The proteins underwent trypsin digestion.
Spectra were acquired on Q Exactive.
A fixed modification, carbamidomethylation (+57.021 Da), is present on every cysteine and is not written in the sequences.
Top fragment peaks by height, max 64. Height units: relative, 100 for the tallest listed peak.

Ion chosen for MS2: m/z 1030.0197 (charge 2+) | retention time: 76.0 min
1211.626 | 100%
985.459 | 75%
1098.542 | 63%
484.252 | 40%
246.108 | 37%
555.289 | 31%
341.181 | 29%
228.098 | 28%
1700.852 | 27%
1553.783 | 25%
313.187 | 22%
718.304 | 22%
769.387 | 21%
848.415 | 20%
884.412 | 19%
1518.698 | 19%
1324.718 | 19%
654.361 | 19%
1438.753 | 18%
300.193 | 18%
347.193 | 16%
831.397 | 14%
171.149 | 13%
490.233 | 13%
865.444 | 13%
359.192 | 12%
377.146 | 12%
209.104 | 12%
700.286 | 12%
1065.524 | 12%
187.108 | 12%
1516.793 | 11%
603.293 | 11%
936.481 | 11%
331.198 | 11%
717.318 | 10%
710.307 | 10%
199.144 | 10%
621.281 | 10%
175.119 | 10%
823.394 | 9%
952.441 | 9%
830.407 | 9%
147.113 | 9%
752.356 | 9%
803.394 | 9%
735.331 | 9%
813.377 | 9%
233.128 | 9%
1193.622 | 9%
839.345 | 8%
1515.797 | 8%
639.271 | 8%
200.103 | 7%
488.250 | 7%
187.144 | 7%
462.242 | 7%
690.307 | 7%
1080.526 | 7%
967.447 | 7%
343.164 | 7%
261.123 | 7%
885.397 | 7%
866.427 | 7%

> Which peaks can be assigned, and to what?
147.113 y1+
209.104 int(AH)
228.098 b3-H2O+
246.108 b3+
331.198 a4+
341.181 b4-H2O+
343.164 int(DNI)
347.193 y3+
359.192 b4+
377.146 int(FDN)
484.252 y4+
488.250 b5-H2O+
490.233 int(IFDN)
555.289 y5+
654.361 y6+
717.318 b7-H2O+
718.304 b7-NH3+
735.331 b7+
752.356 y7-NH3+
769.387 y7+
830.407 b8-H2O+
848.415 b8+
884.412 y8+
967.447 y9-H2O+
985.459 y9+
1080.526 y10-H2O+
1098.542 y10+
1193.622 y11-H2O+
1211.626 y11+
1324.718 y12+
1438.753 y13+
1553.783 y14+
1700.852 y15+

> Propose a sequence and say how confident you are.
SGTIFDNILITDDVAHAEK
Match probability: 99%

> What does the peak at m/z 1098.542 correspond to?
The m/z 1098.542 peak is y10+, meaning the last 10 residues (ITDDVAHAEK), charge 1+.

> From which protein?
Calreticulin (DPMN_030533, A0A9D4RI67), residues 324 to 342.

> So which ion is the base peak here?
The signal at m/z 1211.626 is annotated y11+: the last 11 residues (LITDDVAHAEK), charge 1+.